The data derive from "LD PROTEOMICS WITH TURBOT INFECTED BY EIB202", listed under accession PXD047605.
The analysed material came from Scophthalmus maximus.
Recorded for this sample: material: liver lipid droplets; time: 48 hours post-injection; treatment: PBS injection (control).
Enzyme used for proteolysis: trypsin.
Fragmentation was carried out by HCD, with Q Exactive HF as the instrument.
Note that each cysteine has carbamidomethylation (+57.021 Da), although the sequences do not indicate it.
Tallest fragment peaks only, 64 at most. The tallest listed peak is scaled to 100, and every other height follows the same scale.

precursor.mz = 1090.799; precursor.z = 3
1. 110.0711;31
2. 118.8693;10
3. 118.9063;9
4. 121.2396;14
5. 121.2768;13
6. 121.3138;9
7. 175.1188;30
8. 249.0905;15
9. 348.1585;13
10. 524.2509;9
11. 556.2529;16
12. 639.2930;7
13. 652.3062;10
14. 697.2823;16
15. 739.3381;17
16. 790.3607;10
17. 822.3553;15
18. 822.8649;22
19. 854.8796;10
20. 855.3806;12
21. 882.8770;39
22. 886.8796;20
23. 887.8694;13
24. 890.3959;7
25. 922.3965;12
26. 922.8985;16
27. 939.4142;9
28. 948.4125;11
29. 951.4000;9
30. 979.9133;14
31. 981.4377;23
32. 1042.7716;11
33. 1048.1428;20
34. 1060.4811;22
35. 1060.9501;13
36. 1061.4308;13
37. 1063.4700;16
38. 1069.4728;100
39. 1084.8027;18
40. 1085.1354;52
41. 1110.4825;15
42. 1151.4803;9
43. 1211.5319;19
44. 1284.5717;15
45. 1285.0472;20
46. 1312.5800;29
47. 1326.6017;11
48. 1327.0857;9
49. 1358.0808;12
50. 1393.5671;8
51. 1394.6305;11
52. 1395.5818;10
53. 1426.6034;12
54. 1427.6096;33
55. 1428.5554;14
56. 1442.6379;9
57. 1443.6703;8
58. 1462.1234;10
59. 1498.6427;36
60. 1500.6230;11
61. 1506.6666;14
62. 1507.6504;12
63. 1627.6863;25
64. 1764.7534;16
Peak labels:
y1 175.1188
y4 524.2509
y6 652.3062
y7 739.3381
y9 981.4377
y10 1110.4825
y11 1211.5319
y12 1312.5800
y13 1427.6096
y14 1498.6427
y15 1627.6863
y16 1764.7534
y16++ 882.8770
y17++ 939.4142
y19++ 1060.4811
y22++ 1284.5717
y23++ 1358.0808
y24++ 1426.6034
y25++ 1462.1234
b2 249.0905
b3 348.1585
b5 556.2529
b9 1151.4803
b11 1393.5671
b11++ 697.2823
b12 1506.6666
b13++ 822.3553
b14++ 886.8796
b15++ 922.3965
b16++ 979.9133
b6-CH4SO 639.2930
precursor-CH4SO+++ 1069.4728
precursor-H2O+++ 1084.8027
precursor-NH3+++ 1085.1354
imm H 110.0711
b15++ 13C 922.8985
Top hit: M[Oxidation]TVAHM[Oxidation]WFDNQIHEADTTENQSGASFDR (confidence 0.99)
Modified residues: oxidation on M1 and oxidation on M6 | Calculated monoisotopic mass: 3269.3778 Da | Matched intensity: 69% | Bonds covered: 19 of 27 | Observed mass: 3269.375 Da